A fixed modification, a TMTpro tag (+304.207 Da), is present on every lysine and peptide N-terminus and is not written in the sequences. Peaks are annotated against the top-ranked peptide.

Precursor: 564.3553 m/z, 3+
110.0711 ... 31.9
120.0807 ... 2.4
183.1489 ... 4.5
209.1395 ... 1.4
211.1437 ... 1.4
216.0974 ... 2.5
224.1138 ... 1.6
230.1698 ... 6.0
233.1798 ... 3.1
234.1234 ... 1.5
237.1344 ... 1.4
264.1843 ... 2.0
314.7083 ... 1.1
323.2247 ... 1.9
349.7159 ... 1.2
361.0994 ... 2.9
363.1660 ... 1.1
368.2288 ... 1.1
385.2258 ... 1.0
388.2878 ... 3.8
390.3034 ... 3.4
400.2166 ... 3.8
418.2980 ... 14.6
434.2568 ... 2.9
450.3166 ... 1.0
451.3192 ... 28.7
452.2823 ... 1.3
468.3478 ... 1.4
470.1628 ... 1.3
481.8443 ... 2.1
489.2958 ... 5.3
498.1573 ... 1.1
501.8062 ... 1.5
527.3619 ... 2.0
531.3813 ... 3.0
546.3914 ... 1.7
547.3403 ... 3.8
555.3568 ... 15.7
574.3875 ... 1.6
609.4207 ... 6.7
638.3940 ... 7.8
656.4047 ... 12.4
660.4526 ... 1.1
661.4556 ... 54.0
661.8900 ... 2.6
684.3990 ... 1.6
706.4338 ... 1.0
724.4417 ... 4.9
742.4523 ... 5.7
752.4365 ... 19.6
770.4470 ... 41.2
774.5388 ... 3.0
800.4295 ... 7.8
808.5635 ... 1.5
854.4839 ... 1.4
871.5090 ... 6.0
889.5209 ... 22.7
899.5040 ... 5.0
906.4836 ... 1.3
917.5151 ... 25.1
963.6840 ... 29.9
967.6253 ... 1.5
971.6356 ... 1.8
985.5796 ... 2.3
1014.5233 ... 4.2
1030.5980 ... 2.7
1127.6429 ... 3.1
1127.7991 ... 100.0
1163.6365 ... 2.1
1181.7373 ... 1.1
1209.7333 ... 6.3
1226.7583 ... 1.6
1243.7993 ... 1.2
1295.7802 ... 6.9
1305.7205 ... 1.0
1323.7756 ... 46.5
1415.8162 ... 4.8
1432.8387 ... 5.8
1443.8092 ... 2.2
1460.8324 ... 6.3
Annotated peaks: y3 (661.4556), b4 (770.4470), imm. H (110.0711), y1 (451.3192), b5 (917.5151), a5 (889.5209), b4-H2O (752.4365), b2 (555.3568), b1 (418.2980), b3 (656.4047), b3-H2O (638.3940), a4 (742.4523), b5-H2O (899.5040), internal LP-CO (183.1489), a1 (390.3034), b7 (1127.6429), y4 (774.5388), b6 (1030.5980), internal TN (216.0974), imm. F (120.0807), a2 (527.3619), y2-H2O (546.3914), internal LP (211.1437), internal TNF (363.1660)
Possible sequences:
1. LHTNFLPLK - 99%
Chemical formula: C68[13C]14H133N15[15N]4O18 | Calculated mass: 1690.0427 Da | Precursor mass error: +0.8 ppm | Backbone bonds with an ion: 8 of 8 | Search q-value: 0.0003 | Protein match: GTP-binding protein 10 (Gtpbp10, Q8K013) | Protein positions: 127-135 | Protein's organism: Mus musculus | Observed mass: 1690.044 Da | Order not fixed by the main ion series: none

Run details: The origin of the sample is Mus musculus. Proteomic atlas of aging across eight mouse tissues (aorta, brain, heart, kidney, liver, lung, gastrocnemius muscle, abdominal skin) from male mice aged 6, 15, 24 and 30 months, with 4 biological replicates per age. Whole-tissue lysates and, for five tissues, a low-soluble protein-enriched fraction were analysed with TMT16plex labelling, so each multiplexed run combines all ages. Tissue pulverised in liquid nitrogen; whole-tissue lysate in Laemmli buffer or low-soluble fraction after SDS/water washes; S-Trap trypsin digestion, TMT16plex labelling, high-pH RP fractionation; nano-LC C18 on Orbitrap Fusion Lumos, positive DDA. Sample details: strain: C57BL/6J; genotype: wild type; mixed in run: ages 6, 15, 24 and 30 months. Digestion of the proteins employed trypsin. Data acquired on Orbitrap Fusion Lumos.